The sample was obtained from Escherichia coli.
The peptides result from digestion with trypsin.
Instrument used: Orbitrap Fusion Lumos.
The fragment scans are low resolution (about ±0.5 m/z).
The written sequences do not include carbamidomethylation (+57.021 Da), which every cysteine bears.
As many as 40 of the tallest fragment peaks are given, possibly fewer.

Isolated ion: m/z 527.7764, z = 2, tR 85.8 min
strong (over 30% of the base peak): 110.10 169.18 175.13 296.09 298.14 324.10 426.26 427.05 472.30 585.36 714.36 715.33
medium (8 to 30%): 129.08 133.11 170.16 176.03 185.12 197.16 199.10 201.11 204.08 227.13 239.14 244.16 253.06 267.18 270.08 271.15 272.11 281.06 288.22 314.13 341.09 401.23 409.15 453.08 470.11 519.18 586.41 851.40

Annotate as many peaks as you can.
[(714.36, "y6"), (585.36, "y5"), (110.10, "imm(H)"), (175.13, "y1"), (472.30, "y4"), (426.26, "y7++"), (715.33, "y6 iso1"), (586.41, "y5 iso1"), (341.09, "b2"), (271.15, "y2-NH3"), (270.08, "y2-H2O"), (851.40, "y7"), (401.23, "y3"), (470.11, "b3"), (204.08, "b1"), (288.22, "y2")]

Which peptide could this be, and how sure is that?
(carb)-CHELALLR - 0.90

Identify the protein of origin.
5-methyltetrahydropteroyltriglutamate--homocysteine methyltransferase (metE, P25665), residues 353 to 360.

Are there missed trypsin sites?
No missed cleavages.

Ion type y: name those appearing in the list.
y1, y2, y3, y4, y5, y6 and y7.

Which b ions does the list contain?
b1, b2 and b3.